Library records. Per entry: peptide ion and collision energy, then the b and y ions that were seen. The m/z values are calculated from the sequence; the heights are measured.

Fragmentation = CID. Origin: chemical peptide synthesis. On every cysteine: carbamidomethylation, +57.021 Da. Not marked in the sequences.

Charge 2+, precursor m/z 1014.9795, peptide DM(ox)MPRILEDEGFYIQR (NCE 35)
303.178 1 y2
394.110 1 b3
416.262 2 y3
491.163 1 b4
514.246 1 y8²⁺
559.254 1 b9²⁺
578.767 1 y9²⁺
579.325 3 y4
635.309 1 y10²⁺
647.264 1 b5
652.286 1 b11²⁺
691.851 1 y11²⁺
725.821 2 b12²⁺
726.393 3 y5
760.348 1 b6
769.902 2 y12²⁺
783.415 25 y6
818.428 11 y13²⁺
863.894 1 b14²⁺
873.432 2 b7
883.948 6 y14²⁺
912.457 100 y7
927.924 3 b15²⁺
1002.475 15 b8
1027.484 16 y8
1117.502 57 b9
1156.527 2 y9
1246.544 14 b10
1269.611 5 y10
1303.566 2 b11
1382.695 4 y11
1450.634 5 b12
1613.697 2 b13
1635.849 1 y13
1726.781 2 b14
1766.889 1 y14
1854.840 3 b15

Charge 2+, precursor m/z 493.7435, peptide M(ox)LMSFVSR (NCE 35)
175.119 2 y1
261.127 32 b2
262.151 18 y2
298.164 1 y5²⁺
361.219 21 y3
363.684 3 y6²⁺
392.167 45 b3
420.226 1 y7²⁺
479.199 10 b4
508.288 21 y4
595.320 91 y5
725.336 7 b6
726.360 100 y6
812.368 3 b7
839.444 6 y7

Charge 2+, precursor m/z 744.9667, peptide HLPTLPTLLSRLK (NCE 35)
251.150 30 b2
260.197 1 y2
330.197 1 b6²⁺
348.203 1 b3
365.253 1 y6²⁺
416.298 1 y3
437.263 1 b8²⁺
449.251 2 b4
464.303 1 y8²⁺
503.330 2 y4
520.845 1 y9²⁺
562.335 8 b5
571.369 1 y10²⁺
615.372 2 b11²⁺
616.414 3 y5
619.895 46 y11²⁺
659.388 2 b6
671.914 4 b12²⁺
676.437 15 y12²⁺
830.546 3 y7
873.519 1 b8
927.599 20 y8
986.603 4 b9
1040.683 2 y9
1073.635 1 b10
1141.730 1 y10
1229.736 1 b11
1238.783 100 y11
1342.821 1 b12
1351.867 1 y12

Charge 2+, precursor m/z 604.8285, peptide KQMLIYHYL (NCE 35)
257.161 4 b2
295.165 26 y2
298.147 1 y4²⁺
388.201 6 b3
389.220 2 b6²⁺
411.231 1 y6²⁺
432.224 23 y3
457.749 89 b7²⁺
501.285 11 b4
539.281 100 b8²⁺
540.781 6 y8²⁺
595.287 64 y4
614.369 22 b5
708.372 20 y5
777.433 33 b6
821.456 21 y6
914.492 60 b7
952.496 34 y7
1077.555 1 b8
1080.555 37 y8

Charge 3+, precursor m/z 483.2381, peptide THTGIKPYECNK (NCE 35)
147.113 2 y1
199.095 1 b4²⁺
211.097 2 y3²⁺
239.114 27 b2
261.156 1 y2
275.618 1 y4²⁺
319.685 1 b6²⁺
340.162 5 b3
357.150 2 y5²⁺
368.211 2 b7²⁺
397.183 10 b4
405.676 32 y6²⁺
421.186 4 y3
449.743 23 b8²⁺
469.724 8 y7²⁺
510.267 6 b5
514.264 1 b9²⁺
526.266 3 y8²⁺
554.776 25 y9²⁺
594.279 4 b10²⁺
605.300 100 y10²⁺
638.362 9 b6
651.301 15 b11²⁺
713.292 2 y5
735.415 1 b7
810.345 11 y6
898.478 1 b8
938.440 1 y7
1027.521 1 b9
1051.524 1 y8
1108.546 1 y9

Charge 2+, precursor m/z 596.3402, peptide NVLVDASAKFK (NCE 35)
214.119 23 b2
294.181 9 y2
327.203 51 b3
383.708 2 y7²⁺
422.276 4 y3
426.271 9 b4
433.243 3 y8²⁺
489.785 82 y9²⁺
493.313 7 y4
523.287 1 b10²⁺
539.319 7 y10²⁺
541.298 7 b5
580.345 13 y5
612.335 2 b6
651.382 31 y6
699.367 2 b7
766.409 87 y7
770.404 3 b8
865.478 91 y8
898.499 3 b9
978.562 100 y9
1045.568 7 b10
1077.630 1 y10